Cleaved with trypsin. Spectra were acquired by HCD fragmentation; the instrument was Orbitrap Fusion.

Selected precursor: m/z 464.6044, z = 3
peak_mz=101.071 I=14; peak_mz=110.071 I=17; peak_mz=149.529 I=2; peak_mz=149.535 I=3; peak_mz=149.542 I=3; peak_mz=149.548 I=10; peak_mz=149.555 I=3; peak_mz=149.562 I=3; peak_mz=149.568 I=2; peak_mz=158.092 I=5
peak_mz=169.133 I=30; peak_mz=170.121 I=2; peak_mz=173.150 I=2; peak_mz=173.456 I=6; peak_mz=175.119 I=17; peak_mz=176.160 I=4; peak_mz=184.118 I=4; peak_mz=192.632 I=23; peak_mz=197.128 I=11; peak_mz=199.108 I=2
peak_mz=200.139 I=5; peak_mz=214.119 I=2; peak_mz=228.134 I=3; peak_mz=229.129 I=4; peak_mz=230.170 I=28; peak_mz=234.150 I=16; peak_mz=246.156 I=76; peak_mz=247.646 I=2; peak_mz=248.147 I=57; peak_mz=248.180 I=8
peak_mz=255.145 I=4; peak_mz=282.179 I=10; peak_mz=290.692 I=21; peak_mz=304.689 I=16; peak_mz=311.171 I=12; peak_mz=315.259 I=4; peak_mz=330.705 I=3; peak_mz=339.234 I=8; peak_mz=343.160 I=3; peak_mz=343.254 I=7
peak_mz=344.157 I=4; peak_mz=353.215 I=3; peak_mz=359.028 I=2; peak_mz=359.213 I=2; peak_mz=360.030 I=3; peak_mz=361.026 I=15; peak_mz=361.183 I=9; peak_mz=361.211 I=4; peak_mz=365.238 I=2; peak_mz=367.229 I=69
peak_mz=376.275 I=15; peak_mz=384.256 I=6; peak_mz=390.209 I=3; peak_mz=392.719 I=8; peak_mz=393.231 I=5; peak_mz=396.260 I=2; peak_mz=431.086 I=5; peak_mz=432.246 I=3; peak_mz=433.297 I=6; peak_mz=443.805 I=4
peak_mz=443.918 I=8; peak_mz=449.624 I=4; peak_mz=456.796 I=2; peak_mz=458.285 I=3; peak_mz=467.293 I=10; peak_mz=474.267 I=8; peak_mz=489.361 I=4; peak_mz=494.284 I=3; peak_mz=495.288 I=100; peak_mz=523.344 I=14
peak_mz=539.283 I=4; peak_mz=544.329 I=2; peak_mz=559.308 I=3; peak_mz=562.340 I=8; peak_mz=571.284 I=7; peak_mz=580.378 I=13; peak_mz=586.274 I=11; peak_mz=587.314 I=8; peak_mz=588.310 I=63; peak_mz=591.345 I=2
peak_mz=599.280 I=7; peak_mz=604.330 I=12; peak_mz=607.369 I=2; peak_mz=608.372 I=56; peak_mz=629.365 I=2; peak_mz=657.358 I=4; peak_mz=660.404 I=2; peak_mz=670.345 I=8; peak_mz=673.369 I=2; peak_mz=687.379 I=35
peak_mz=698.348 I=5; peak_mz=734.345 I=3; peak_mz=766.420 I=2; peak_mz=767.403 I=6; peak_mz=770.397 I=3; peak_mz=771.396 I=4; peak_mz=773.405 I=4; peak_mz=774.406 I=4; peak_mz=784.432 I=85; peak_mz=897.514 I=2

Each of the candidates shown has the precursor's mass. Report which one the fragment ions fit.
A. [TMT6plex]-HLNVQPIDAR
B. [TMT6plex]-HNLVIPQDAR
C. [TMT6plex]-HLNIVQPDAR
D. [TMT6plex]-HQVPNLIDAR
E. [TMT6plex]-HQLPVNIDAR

Best fit: E

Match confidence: almost certain
Annotated peaks: 101.071 immonium Q, 110.071 immonium H, 158.092 y1-17, 169.133 internal-PV-28, 175.119 y1, 184.118 b1^2+, 197.128 internal-PV, 200.139 internal-NI-28, 214.119 internal-VN, 228.134 internal-NI, 229.129 y2-17, 230.170 whole tag, 246.156 y2, 248.147 b2^2+, 304.689 b3^2+, 311.171 internal-PVN, 339.234 a1, 343.160 internal-NID, 344.157 y3-17, 353.215 b4^2+, 361.183 y3, 367.229 b1, 392.719 y7^2+, 467.293 a2, 474.267 y4, 495.288 b2, 539.283 internal-PVNID, 571.284 y5-17, 580.378 a3, 588.310 y5, 591.345 b3-17, 608.372 b3, 670.345 y6-17, 687.379 y6, 766.420 y7-18, 767.403 y7-17, 784.432 y7, 897.514 y8